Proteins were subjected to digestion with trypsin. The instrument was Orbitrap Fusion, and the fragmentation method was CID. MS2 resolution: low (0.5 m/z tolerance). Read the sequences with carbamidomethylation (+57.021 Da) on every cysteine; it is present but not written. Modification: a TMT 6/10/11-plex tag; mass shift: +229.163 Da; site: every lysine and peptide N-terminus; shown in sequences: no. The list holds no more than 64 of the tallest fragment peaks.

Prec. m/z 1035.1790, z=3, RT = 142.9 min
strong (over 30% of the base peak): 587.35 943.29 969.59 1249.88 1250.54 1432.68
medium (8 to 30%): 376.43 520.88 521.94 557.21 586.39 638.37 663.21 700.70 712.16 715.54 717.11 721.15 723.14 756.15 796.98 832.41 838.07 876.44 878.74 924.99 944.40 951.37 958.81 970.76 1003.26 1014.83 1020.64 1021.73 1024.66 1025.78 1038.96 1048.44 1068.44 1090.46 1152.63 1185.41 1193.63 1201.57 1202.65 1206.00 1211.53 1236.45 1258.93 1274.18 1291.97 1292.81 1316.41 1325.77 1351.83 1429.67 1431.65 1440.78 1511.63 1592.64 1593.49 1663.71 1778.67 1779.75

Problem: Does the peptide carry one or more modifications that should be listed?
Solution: None.

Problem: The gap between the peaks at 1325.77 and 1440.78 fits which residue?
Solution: They sit 115.01 apart, and that matches aspartate (D) (residue mass 115.03).

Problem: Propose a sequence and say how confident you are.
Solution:
1. DSYSGDALYDLYADPDGSPATLPGGK (very strong, 99%)

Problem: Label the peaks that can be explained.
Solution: 587.35 is y4; 796.98 is b12++; 832.41 is b13++; 838.07 is y15++; 943.29 is y17-H2O++ or y17-NH3++; 969.59 is y8; 970.76 is y8 M+1; 1024.66 is b17++ or y18-H2O++; 1068.44 is b18++; 1090.46 is y19++; 1193.63 is b21-H2O++; 1201.57 is b9; 1202.65 is b21++ or y22-H2O++; 1211.53 is y22++; 1249.88 is b22-H2O++; 1258.93 is b22++; 1316.41 is b10; 1325.77 is y12; 1429.67 is b11; 1440.78 is y13; 1511.63 is y14; 1592.64 is b12; 1593.49 is b12 M+1; 1663.71 is b13; 1778.67 is b14; 1779.75 is b14 M+1

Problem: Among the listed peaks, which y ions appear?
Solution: y4, y8, y12, y13, y14, y15, y19 and y22.

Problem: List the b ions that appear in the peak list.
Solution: b9, b10, b11, b12, b13, b14, b18 and b22.